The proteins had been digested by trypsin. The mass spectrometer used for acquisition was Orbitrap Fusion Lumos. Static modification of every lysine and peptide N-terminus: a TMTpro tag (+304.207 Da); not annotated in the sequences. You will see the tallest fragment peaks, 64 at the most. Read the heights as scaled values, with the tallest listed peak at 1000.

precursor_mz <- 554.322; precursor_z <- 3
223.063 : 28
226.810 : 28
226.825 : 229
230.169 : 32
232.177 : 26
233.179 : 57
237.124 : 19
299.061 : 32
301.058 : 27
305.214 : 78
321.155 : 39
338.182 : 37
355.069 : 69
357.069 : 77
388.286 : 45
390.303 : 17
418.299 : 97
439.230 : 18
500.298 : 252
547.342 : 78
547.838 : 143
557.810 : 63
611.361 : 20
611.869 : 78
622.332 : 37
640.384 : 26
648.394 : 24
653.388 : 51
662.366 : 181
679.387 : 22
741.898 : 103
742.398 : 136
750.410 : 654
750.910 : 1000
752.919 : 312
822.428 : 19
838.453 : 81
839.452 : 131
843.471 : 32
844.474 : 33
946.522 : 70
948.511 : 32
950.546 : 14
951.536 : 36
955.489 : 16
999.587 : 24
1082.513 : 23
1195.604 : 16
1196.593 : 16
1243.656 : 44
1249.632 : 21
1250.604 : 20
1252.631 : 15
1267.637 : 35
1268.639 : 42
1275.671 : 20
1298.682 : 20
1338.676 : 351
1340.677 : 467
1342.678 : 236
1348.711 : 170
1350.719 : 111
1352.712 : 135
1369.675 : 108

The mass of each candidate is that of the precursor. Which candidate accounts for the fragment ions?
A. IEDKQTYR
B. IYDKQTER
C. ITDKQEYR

Option A: IEDKQTYR.

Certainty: very high
Fragment annotation: y2 338.182; y3 439.230; y5 999.587; y5^2 500.298; y6^2 557.810; y7 1243.656; y7^2 622.332; b1 418.299; b2 547.342; b3 662.366; b4^2 547.838; b5^2 611.869; y2-NH3 321.155; b6-H2O^2 653.388; a1 390.303; tag ion 305.214